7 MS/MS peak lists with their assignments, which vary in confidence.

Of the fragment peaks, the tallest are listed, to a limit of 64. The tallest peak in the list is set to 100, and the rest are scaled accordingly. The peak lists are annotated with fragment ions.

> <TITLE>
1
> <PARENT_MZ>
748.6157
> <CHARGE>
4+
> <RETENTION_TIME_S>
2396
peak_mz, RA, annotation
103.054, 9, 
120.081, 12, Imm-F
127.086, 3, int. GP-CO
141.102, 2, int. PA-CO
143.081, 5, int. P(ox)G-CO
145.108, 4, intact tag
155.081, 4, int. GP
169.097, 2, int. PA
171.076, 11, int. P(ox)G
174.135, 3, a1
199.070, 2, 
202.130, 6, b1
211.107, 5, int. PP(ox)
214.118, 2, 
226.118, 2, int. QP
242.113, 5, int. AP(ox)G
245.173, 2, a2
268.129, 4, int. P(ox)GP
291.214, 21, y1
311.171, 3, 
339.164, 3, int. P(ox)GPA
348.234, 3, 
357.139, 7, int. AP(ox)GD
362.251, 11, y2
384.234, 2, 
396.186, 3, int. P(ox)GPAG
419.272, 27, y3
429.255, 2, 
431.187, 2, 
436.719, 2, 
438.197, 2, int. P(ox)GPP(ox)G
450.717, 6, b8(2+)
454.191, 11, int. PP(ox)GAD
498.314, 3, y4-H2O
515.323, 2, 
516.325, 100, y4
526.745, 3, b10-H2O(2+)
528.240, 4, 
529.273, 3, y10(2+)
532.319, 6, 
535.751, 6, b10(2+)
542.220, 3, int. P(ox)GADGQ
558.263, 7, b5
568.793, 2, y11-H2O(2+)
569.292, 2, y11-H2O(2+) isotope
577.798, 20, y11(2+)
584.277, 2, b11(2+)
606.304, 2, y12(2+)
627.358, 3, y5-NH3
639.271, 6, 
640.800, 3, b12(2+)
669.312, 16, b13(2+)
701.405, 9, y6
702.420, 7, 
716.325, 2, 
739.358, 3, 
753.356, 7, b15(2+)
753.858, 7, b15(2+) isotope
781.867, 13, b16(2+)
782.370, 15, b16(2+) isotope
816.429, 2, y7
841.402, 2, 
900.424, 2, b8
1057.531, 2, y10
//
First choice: (itraq4)-GAP(ox)GDRGEP(ox)GPP(ox)GPAGFAGPP(ox)GADGQPGAK(itraq4)
Match confidence: more likely than not
Could also be: none
Neutral mass: 2990.434 Da

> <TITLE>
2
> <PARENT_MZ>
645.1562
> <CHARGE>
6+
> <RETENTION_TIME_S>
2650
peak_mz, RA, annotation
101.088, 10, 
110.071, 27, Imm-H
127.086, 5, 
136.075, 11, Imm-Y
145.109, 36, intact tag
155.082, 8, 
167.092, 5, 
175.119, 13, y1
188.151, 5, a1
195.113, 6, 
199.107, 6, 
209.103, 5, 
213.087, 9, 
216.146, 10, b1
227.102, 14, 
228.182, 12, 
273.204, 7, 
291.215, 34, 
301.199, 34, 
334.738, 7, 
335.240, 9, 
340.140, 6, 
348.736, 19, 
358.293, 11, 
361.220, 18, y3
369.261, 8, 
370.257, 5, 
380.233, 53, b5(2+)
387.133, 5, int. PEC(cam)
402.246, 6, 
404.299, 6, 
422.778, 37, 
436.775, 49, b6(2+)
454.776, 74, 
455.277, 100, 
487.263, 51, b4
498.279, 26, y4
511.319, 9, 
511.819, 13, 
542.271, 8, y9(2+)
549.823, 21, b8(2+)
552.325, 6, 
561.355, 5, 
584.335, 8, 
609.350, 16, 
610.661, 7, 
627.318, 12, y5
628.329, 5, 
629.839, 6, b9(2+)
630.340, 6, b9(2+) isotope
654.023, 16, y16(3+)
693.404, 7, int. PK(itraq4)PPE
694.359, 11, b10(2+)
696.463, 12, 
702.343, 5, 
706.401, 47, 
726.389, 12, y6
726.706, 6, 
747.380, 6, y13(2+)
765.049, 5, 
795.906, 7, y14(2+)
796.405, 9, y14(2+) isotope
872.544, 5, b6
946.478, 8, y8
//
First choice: (itraq4)-AVGDK(itraq4)LPEC(cam)EADDGC(cam)PK(itraq4)PPEIAHGYVEHSVR at M+1
Match confidence: almost certain
Could also be: none
Monoisotopic mass: 3863.8936 Da
Taxon: Homo sapiens
Neutral mass: 3864.894 Da (M+1 peak)

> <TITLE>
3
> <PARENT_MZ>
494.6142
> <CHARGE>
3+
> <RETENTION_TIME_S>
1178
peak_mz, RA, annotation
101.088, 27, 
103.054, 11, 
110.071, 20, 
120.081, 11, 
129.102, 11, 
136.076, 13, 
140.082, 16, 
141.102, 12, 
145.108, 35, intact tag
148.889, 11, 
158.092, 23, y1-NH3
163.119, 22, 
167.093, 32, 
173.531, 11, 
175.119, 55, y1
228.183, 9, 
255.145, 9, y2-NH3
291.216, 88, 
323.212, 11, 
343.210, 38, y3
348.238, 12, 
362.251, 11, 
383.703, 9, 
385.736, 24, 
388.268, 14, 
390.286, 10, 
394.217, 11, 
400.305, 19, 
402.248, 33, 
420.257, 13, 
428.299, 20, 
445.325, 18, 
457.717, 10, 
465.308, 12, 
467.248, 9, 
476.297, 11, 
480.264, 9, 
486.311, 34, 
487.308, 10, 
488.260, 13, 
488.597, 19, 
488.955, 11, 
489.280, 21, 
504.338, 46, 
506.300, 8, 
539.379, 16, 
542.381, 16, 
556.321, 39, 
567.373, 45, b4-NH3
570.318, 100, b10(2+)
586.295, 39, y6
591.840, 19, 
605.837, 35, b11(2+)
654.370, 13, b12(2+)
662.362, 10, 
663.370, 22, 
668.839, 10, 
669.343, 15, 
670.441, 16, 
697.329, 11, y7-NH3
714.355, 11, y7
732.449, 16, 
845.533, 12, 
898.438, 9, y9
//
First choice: (itraq4)-LGVR(me)PSQGGEAPR
Match confidence: about even
Could also be: none
Neutral mass: 1480.821 Da

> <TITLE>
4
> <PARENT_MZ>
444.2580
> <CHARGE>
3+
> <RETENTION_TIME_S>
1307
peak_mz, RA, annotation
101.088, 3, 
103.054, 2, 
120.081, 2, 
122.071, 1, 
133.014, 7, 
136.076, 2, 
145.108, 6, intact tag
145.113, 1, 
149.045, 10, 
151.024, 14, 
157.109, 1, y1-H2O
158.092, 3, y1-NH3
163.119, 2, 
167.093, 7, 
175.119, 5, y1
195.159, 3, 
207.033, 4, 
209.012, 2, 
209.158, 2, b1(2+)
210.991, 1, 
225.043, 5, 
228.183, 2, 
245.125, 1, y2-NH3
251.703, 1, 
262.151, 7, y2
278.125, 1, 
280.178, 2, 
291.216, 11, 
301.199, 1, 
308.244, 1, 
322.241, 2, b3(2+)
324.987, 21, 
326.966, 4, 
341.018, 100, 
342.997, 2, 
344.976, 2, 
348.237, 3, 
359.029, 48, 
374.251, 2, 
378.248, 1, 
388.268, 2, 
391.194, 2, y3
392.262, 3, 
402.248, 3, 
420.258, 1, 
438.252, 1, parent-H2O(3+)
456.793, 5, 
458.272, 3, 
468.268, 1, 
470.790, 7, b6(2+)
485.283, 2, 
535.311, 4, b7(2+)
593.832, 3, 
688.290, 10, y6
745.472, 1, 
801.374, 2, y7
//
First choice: (itraq4)-K(itraq4)LLE(-h2o)GEESR
Match confidence: less likely
Could also be: (itraq4)-K(itraq4)LLEGE(-h2o)ESR (less likely)
Neutral mass: 1329.752 Da

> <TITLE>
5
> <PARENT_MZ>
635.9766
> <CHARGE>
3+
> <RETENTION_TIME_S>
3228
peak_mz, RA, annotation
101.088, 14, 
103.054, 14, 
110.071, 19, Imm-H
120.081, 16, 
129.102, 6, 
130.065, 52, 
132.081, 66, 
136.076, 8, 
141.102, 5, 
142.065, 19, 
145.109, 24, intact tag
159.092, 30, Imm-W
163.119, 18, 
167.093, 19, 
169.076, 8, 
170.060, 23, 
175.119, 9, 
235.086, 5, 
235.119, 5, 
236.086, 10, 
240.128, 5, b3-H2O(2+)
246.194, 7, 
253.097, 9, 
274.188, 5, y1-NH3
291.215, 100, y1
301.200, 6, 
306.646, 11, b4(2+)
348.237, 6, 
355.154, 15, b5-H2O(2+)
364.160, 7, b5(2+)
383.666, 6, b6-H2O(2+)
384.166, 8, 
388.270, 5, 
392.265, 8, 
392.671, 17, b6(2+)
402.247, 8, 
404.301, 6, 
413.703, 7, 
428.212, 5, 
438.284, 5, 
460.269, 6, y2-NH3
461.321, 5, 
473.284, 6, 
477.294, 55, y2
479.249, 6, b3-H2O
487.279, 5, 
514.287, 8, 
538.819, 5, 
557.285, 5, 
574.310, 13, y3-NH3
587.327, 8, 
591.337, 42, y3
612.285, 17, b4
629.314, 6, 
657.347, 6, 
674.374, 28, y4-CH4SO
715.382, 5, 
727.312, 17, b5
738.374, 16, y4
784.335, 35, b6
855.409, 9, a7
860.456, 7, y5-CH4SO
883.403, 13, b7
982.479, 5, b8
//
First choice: (itraq4)-H(cam)GTDDGVVWM(ox)NWK(itraq4)
Match confidence: more likely than not
Could also be: none
Neutral mass: 1904.908 Da

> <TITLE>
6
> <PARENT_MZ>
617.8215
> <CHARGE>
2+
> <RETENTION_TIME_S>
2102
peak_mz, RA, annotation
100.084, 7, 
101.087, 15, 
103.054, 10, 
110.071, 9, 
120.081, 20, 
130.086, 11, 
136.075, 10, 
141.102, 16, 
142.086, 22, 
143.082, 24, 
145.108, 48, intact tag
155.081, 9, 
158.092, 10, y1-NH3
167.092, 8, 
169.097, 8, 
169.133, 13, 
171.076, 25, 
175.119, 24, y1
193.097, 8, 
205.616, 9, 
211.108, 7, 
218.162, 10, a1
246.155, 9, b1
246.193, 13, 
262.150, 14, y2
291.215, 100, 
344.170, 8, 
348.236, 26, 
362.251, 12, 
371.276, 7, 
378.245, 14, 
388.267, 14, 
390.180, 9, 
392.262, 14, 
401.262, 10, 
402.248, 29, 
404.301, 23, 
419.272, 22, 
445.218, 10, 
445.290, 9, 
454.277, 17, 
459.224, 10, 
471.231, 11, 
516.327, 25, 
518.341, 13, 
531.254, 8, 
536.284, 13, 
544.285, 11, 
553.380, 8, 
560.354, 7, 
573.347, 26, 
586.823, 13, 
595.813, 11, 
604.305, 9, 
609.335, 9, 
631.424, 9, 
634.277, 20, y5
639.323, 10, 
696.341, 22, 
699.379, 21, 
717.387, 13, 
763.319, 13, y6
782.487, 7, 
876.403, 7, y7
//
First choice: (itraq4)-TLLEGE(cam)ESR
Match confidence: less likely
Could also be: (itraq4)-TLLEGEE(cam)SR (less likely)
Neutral mass: 1233.628 Da

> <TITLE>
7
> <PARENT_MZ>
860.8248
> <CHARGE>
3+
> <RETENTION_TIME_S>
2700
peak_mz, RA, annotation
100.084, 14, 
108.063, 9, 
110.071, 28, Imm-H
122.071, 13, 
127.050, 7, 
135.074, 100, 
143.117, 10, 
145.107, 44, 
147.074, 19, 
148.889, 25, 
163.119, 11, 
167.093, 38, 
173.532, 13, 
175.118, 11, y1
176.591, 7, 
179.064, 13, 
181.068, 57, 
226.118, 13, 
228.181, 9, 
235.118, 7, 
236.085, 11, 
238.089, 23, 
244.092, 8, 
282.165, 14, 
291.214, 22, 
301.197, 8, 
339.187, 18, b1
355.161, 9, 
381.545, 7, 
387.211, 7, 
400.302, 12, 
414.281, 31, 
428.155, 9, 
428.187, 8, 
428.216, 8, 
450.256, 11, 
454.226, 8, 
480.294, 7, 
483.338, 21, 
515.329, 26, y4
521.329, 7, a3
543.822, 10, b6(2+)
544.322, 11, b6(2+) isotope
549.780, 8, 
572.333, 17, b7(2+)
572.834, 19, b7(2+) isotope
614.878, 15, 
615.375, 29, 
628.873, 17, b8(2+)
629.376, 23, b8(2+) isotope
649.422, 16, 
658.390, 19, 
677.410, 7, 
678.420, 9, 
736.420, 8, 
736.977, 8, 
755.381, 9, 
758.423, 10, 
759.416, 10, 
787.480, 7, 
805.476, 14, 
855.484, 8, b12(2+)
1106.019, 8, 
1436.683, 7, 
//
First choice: (itraq4)-H(cam)PIK(itraq4)HQGLPQEVLNENLLR
Match confidence: about even
Could also be: (itraq4)-HPIK(itraq4)H(cam)QGLPQEVLNENLLR (less likely)
Neutral mass: 2579.453 Da

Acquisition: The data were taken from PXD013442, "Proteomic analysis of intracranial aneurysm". organism=Homo sapiens. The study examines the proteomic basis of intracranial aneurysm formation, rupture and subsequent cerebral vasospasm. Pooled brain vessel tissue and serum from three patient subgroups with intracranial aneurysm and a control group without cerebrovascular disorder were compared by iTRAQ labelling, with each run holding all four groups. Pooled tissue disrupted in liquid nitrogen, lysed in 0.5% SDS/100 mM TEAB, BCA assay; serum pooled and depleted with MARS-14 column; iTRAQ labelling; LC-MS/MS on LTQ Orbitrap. Sample details: material: brain vessel tissue; groups in itraq mix: control and three intracranial aneurysm subgroups (pooled). Proteins were digested with trypsin. Acquired on LTQ Orbitrap with HCD.